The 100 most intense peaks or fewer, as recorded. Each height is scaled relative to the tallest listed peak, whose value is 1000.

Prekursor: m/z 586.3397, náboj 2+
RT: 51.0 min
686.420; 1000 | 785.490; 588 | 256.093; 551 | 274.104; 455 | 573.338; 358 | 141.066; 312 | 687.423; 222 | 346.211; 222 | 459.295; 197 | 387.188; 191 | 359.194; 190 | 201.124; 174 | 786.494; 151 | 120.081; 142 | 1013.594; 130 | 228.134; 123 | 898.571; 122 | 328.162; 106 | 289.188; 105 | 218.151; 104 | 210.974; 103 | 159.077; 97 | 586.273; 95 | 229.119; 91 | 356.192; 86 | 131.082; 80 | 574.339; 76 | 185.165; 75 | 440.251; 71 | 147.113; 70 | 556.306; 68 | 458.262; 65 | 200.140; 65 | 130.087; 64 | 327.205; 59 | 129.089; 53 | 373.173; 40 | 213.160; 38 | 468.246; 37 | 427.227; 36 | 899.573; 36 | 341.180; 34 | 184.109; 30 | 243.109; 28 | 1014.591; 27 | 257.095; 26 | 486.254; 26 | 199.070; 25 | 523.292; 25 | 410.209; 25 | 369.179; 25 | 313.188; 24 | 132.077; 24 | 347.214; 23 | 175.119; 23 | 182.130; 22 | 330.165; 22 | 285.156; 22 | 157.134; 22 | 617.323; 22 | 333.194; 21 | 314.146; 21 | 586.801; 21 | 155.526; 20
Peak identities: y1-NH3 = 130.09 | a2 = 131.08 | b2-H2O = 141.07 | y1 = 147.11 | b2 = 159.08 | int. LV-CO = 185.17 | y2-H2O = 200.14 | y2-NH3 = 201.12 | int. LV = 213.16 | y2 = 218.15 | int. IN = 228.13 | int. DL = 229.12 | b3-H2O = 256.09 | b3-H2O 13C = 257.10 | b3 = 274.10 | int. NLG = 285.16 | y3 = 289.19 | int. LGAA = 313.19 | int. VIN = 327.21 | int. TDL = 330.17 | y4 = 346.21 | y4 13C = 347.21 | int. NLGA = 356.19 | a4 = 359.19 | b4-H2O = 369.18 | b4 = 387.19 | a5 = 458.26 | y5 = 459.30 | b5-H2O = 468.25 | b5 = 486.25 | y6-NH3 = 556.31 | y6 = 573.34 | y6 13C = 574.34 | y7 = 686.42 | y7 13C = 687.42 | y8 = 785.49 | y8 13C = 786.49 | y9 = 898.57 | y9 13C = 899.57 | y10 = 1013.59 | y10 13C = 1014.59
Best hit: GTDLVINLGAAK
Estimated probability: 99%
Modified residues: none
Molecular formula: C51H90N14O17
Calculated monoisotopic mass: 1170.6608 Da
Precursor error: +3.4 ppm
Intensity explained: 86%
Bond coverage: 10 of 11
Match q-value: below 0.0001
From protein: ABC transporter, periplasmic substrate-binding protein, hypothetical (BruAb1_2028, Q57AK5)
Observed mass: 1170.665 Da

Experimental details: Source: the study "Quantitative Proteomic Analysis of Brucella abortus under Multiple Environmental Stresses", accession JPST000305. This sample is of Brucella abortus origin. Recorded for this sample: strain: 104-M; material: cells. The peptides come from proteins digested with trypsin. Tandem mass spectra were obtained on Q Exactive.